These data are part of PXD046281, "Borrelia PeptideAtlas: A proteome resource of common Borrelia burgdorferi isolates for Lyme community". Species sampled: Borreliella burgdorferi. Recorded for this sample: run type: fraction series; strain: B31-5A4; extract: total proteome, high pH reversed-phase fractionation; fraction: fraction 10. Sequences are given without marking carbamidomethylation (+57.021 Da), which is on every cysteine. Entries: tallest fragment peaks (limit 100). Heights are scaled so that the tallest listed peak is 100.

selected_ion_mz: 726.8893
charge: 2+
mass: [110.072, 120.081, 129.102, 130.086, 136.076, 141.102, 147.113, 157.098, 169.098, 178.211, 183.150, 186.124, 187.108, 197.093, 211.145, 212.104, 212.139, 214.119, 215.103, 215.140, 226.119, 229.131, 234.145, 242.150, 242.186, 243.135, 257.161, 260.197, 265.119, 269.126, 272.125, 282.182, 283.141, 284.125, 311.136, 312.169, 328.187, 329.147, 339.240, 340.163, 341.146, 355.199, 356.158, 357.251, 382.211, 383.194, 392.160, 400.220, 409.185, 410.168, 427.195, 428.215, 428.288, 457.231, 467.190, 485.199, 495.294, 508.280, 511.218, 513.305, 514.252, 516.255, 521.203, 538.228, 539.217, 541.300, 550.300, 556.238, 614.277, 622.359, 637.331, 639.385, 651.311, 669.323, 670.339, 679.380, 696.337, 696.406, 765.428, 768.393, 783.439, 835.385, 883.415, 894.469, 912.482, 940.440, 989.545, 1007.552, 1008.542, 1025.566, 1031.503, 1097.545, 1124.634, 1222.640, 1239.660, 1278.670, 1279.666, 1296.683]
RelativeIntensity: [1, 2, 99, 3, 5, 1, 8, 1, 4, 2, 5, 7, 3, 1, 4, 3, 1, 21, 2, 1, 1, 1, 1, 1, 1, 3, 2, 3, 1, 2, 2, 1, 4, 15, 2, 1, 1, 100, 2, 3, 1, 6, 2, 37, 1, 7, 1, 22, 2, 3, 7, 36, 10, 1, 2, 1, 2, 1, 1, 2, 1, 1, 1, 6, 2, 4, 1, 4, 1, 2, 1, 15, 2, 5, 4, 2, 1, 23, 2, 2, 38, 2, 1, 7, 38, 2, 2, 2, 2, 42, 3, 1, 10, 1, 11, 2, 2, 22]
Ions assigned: -
Candidate peptides: unidentified
Measured neutral mass: 1451.764 Da